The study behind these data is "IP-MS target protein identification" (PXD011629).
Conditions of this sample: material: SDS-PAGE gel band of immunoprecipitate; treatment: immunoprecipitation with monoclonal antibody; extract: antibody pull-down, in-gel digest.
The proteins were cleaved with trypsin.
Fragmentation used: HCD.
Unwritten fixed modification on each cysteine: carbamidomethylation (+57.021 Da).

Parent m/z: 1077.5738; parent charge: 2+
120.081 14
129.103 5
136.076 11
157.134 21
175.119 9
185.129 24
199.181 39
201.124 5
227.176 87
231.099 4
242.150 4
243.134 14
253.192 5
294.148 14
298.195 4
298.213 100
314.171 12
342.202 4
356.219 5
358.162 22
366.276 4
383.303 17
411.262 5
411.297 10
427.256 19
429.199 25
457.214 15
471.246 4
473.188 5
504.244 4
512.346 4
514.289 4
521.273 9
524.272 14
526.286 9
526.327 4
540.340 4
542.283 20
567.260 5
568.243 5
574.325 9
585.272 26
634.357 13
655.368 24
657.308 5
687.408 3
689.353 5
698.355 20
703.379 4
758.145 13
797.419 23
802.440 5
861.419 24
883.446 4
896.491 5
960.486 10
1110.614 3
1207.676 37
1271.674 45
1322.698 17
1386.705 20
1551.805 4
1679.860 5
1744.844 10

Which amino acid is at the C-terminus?
Lysine, written K.

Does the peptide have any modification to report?
Yes: oxidation on M17.

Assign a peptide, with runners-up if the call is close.
LLAIEDIDPTLVYIQYM[Oxidation]K
Probability: 0.99

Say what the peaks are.
294.148 → y2
457.214 → y3
585.272 → y4
698.355 → y5
861.419 → y6
960.486 → y7
1271.674 → y10
1386.705 → y11
227.176 → b2
298.213 → b3
411.297 → b4
540.340 → b5
655.368 → b6
129.103 → y1-H2O
521.273 → y4-CH4SO
567.260 → y4-H2O
568.243 → y4-NH3
634.357 → y5-CH4SO
797.419 → y6-CH4SO
896.491 → y7-CH4SO
1207.676 → y10-CH4SO
1322.698 → y11-CH4SO
1679.860 → y14-CH4SO
199.181 → a2
383.303 → a4
512.346 → a5
157.134 → int LA-CO
185.129 → int LA
242.150 → int IQ
243.134 → int IE
314.171 → int AIE
358.162 → int IED
411.262 → int PTLV
427.256 → int LAIE
429.199 → int AIED
471.246 → int IEDI
473.188 → int EDID
574.325 → int PTLVY
687.408 → int PTLVYI
136.076 → Imm-Y